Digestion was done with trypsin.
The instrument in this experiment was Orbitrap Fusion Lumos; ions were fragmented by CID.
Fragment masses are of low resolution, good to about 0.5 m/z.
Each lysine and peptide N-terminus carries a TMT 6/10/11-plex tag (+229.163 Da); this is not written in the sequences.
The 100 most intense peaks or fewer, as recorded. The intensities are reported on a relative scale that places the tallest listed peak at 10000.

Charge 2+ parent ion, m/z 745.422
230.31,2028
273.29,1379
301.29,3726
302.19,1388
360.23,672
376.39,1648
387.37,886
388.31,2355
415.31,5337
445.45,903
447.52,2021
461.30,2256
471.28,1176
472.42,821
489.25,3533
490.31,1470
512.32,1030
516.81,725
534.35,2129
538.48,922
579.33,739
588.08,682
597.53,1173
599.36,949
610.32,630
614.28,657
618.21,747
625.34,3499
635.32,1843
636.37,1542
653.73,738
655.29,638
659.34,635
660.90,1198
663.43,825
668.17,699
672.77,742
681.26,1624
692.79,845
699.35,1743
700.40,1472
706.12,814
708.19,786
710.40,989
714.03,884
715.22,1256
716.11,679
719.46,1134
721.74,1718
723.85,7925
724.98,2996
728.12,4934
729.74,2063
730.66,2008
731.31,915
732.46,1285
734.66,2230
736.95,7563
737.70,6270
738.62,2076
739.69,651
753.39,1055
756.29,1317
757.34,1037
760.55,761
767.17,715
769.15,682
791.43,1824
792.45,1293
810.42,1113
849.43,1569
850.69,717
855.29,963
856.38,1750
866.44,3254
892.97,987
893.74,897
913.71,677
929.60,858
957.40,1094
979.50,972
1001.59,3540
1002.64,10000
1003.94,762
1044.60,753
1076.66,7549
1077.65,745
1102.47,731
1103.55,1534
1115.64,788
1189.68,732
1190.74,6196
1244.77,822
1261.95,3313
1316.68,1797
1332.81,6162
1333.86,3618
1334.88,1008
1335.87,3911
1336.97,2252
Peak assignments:
635.32	y7
791.43	y9
1001.59	y11
1189.68	y13
301.29	b1
388.31	b2
489.25	b3
699.35	b5
1244.77	b12
471.28	b3-H2O
273.29	a1
360.23	a2
461.30	a3
490.31	b3 iso1
Proposed peptide: ASTPLGVGGFGAAR
Certainty: very high
PTMs: only the fixed ones
Molecular formula: C63[13C]4H109N18[15N]O19
Matched intensity: 14%
Bonds covered: 6 of 13
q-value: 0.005
Order not fixed by the main ion series: P4-L5, G6-V7, G8-A12, A13-R14